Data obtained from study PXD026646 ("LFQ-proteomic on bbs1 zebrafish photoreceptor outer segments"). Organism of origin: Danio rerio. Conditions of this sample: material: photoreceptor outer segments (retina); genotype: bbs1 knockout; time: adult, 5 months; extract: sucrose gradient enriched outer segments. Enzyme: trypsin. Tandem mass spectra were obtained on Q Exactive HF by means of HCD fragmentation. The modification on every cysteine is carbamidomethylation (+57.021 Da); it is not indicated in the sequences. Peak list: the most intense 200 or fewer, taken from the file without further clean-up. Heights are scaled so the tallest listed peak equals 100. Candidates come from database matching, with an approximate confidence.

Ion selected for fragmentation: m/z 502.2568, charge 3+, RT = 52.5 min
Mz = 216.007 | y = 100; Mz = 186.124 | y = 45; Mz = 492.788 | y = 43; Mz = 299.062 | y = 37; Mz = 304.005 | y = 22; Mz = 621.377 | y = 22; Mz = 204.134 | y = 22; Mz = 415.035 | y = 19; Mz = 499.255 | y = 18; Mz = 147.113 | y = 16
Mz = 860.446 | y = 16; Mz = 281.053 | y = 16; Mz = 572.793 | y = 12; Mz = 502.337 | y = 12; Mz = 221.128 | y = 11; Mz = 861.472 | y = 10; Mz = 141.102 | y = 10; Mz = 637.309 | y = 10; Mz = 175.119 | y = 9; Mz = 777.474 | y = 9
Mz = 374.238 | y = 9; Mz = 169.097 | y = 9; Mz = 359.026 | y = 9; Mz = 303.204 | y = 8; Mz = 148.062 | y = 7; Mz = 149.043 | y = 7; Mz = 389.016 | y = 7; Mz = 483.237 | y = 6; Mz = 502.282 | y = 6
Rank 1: NVFFHTDAAQAVGK
Estimated confidence: 0.99
Modifications: none
Elemental formula: C68H101N19O20
Monoisotopic mass: 1503.7470 Da
Error: +1.0 ppm
Share of listed intensity explained: 30%
Cleavages seen: 7 of 13
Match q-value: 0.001
Measured neutral mass: 1503.749 Da
Stretches of unproven order: N1-F3, T6-Q10
Explained peaks: 147.113: y1; 186.124: a2; 204.134: y2; 303.204: y3; 374.238: y4; 499.255: y10++; 572.793: y11++; 637.309: y12-H2O++; 860.446: y9